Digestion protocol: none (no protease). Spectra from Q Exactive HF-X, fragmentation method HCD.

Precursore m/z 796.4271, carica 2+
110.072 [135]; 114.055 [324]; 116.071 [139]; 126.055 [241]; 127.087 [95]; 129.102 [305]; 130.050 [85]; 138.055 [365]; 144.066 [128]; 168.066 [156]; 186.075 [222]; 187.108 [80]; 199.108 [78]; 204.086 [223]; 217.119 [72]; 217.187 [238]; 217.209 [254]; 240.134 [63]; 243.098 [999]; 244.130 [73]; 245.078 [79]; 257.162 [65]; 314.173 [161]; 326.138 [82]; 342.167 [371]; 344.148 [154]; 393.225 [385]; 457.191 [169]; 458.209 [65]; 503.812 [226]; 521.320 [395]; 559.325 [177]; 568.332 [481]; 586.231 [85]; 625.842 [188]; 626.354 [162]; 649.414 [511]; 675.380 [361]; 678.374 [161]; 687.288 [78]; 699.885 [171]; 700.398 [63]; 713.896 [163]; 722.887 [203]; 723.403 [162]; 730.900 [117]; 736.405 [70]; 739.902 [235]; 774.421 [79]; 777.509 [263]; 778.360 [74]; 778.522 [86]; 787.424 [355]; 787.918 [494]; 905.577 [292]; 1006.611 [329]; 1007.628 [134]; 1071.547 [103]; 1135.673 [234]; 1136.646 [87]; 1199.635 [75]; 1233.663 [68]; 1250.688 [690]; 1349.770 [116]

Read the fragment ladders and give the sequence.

The precursor at m/z 796.4271, charge 2+, has a neutral mass of 1590.840 Da.

y series (read from the C-terminus; start 19.018, water plus a proton):
y(n) 393.225: +374.207 = a gap, not read here
y(n) 521.320: +128.095 = K
y(n) 649.414: +128.094 = K
y(n) 777.509: +128.095 = K
y(n) 905.577: +128.068 = Q
y(n) 1006.611: +101.034 = T
y(n) 1135.673: +129.062 = E
y(n) 1250.688: +115.015 = D
y(n) 1349.770: +99.082 = V
Spacing between the final y ion and MH+: 242.08 = a gap, not read here

The b ladder begins at 1.007 (a proton) and is read from the N-terminus:
b1 114.055: +113.048 = A with the terminal +42.01
b2 243.098: +129.043 = E
b3 342.167: +99.069 = V
b4 457.191: +115.024 = D
b5 586.231: +129.040 = E
b6 687.288: +101.057 = T
b(n) 1071.547: +384.259 = a gap, not read here
b(n) 1199.635: +128.088 = K
The whole peptide (MH+ - H2O) lies 374.20 above the last b ion, matching a gap, not read here

Sequence with mass gaps: [Acetyl]-AEVDETQKKK[374.207 Da].

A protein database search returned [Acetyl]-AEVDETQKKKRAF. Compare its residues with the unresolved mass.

374.207: RAF, 374.207 by calculation
Its calculated mass is 1590.837 Da, and the precursor gives 1590.840.

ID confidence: firm
Peak assignments: 243.098 -> b2+ | 1250.688 -> y10+ | 649.414 -> y5+ | 787.918 -> precursor-NH3++ | 568.332 -> y9++ | 521.320 -> y4+ | 393.225 -> y3+ | 342.167 -> b3+ | 675.380 -> y11++ | 787.424 -> precursor-H2O++ | 1006.611 -> y8+ | 114.055 -> b1+ | 905.577 -> y7+ | 777.509 -> y6+ | 739.902 -> y12++ | 1135.673 -> y9+ | 503.812 -> y8++ | 625.842 -> y10++ | 559.325 -> y9-H2O++ | 457.191 -> b4+ | 713.896 -> b12++ | 314.173 -> a3+ | 678.374 -> b11++ | 344.148 -> internal-EVD | 730.900 -> y12-H2O++ | 1349.770 -> y11+ | 1071.547 -> b9+ | 586.231 -> b5+ | 326.138 -> internal-EVD-H2O | 245.078 -> internal-DE | 687.288 -> b6+ | 1199.635 -> b10+ | 1233.663 -> y10-NH3+ | 257.162 -> internal-QK